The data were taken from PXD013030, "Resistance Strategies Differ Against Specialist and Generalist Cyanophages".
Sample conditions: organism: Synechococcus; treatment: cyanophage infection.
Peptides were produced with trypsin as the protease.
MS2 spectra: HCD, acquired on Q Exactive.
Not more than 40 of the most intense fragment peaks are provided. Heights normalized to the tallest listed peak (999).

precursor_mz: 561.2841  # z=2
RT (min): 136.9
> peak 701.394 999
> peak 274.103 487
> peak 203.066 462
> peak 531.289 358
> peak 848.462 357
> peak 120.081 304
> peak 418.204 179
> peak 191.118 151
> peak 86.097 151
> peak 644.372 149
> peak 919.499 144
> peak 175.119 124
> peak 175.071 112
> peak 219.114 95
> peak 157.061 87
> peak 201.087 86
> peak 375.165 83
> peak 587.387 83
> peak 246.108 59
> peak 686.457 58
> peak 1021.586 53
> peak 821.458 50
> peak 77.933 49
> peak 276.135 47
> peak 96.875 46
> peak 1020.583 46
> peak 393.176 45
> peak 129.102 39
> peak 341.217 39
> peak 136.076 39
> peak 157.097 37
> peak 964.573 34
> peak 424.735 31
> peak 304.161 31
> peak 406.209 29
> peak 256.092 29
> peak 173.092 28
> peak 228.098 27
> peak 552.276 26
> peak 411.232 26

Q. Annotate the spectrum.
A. [(175.119, "y1"), (304.161, "y2"), (418.204, "y3"), (531.289, "y4"), (644.372, "y5"), (701.394, "y6"), (848.462, "y7"), (424.735, "y7 2+"), (919.499, "y8"), (203.066, "b2"), (274.103, "b3"), (256.092, "b3-H2O"), (175.071, "a2"), (246.108, "a3"), (552.276, "precursor-H2O 2+"), (191.118, "internal AF-CO"), (219.114, "internal AF"), (276.135, "internal AFG"), (341.217, "internal LIN"), (86.097, "imm L/I"), (120.081, "imm F")]

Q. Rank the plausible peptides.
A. SDAFGLINER, probability 99%

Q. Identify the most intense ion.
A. It is y6 at m/z 701.394: the last 6 residues (GLINER), charge 1+.

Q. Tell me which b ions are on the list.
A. b2 and b3.